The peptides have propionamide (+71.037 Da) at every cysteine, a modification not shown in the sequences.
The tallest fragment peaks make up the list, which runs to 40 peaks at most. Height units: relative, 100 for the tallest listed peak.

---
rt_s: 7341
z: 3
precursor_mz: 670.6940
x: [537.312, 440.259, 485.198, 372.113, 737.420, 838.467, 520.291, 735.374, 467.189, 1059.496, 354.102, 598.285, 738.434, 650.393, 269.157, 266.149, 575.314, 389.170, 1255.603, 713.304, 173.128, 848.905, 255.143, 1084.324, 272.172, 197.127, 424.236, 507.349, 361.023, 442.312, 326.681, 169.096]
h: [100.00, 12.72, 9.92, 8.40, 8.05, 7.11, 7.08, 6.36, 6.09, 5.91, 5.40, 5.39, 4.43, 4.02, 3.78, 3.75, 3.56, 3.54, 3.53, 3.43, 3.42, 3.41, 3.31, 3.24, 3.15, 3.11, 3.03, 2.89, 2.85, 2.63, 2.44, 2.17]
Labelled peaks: y5+ (537.312), y4+ (440.259), b4+ (485.198), b3+ (372.113), y7+ (737.420), y8+ (838.467), y5-NH3+ (520.291), b4-H2O+ (467.189), b9+ (1059.496), b3-H2O+ (354.102), b5+ (598.285), y6+ (650.393), y5++ (269.157), internal PPA (266.149), b11-H2O+ (1255.603), y2-NH3+ (255.143), y2+ (272.172), internal PA (169.096)
Call: [Formyl]-DNNLLGKFELTSIPPAPR
Posterior probability: 0.80
Also possible: -

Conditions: The biological material was derived from Acyrthosiphon pisum. Sample conditions: strain: LL01; material: hemolymph; extract: hemolymph supernatant, 2D gel spot, trypsin digest; fraction: 2D gel spot 7. Digestion was done with trypsin. The data come from Q Exactive.